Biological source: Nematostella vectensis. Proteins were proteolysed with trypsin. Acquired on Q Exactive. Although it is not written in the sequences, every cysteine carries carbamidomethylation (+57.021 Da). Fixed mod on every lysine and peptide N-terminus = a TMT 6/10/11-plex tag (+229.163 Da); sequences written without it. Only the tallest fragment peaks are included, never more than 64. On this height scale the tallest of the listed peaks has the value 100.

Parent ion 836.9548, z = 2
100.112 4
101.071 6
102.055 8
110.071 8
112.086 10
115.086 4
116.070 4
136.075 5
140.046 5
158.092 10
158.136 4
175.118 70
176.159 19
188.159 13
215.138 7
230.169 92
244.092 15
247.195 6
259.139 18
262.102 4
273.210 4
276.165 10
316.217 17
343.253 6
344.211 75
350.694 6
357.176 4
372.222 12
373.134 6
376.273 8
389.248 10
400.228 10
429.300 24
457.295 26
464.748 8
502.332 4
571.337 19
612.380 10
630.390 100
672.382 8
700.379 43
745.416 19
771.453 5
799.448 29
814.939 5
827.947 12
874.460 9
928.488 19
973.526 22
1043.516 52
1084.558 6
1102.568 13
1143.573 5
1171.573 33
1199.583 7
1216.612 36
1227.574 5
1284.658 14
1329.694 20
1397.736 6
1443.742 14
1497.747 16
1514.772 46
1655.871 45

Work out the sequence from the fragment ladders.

The 2+ precursor at m/z 836.9548 corresponds to a neutral mass of 1671.895 Da.

Reading the y ions from the C-terminus, with water plus a proton (19.018) as the start:
y1 175.118: +156.100 = R
y2 276.165: +101.047 = T
y3 389.248: +113.083 = L/I
y4 502.332: +113.084 = L/I
y5 630.390: +128.058 = Q
y6 745.416: +115.026 = possibly D
y7 874.460: +129.044 = E
y8 973.526: +99.066 = V
y9 1102.568: +129.042 = E
y10 1216.612: +114.044 = N
y11 1329.694: +113.082 = L/I
Beyond the last y ion, up to the whole peptide (MH+): 343.21 = N with the terminal +229.16

b-ion series, N-terminus onward, starting at 1.007 (a proton):
b1 344.211: +343.204 = N with the terminal +229.16
b2 457.295: +113.084 = L/I
b3 571.337: +114.042 = N
b4 700.379: +129.042 = E
b5 799.448: +99.069 = V
b6 928.488: +129.040 = E
b7 1043.516: +115.028 = possibly D
b8 1171.573: +128.057 = Q
b9 1284.658: +113.085 = L/I
b10 1397.736: +113.078 = L/I
From the last b ion to the whole peptide (MH+ - H2O): 257.16 = a gap that may be R + T (this step gives no order)

That gives NLNEVE<115.028>QLLTR; these steps do not settle the rest. Leu and Ile weigh the same, so both are written L.

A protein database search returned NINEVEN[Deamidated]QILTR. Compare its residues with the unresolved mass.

115.028: N[Deamidated], 115.027 by calculation
Whole peptide: calculated 1671.899 Da, measured 1671.895.

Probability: 99%
Explained peaks:
- y5, 630.390
- cleaved tag, 230.169
- b1, 344.211
- y1, 175.118
- b7, 1043.516
- b4, 700.379
- y10, 1216.612
- b8, 1171.573
- b5, 799.448
- b2, 457.295
- a2, 429.300
- y8, 973.526
- y11, 1329.694
- b6, 928.488
- b3, 571.337
- y6, 745.416
- y2-NH3, 259.139
- a1, 316.217
- internal-NE, 244.092
- b9, 1284.658
- y9, 1102.568
- y3-NH3, 372.222
- precursor-H2O(2+), 827.947
- y2, 276.165
- y1-NH3, 158.092
- y3, 389.248
- imm. R-NH3, 112.086
- y5-H2O, 612.380
- y7, 874.460
- a4, 672.382
- imm. E, 102.055
- y10-NH3, 1199.583
- internal-LT, 215.138
- internal-EN[Deamidated]Q, 373.134
- y9-H2O, 1084.558
- imm. Q, 101.071
- b10, 1397.736
- a8, 1143.573
- a5, 771.453
- y4, 502.332
- internal-INE, 357.176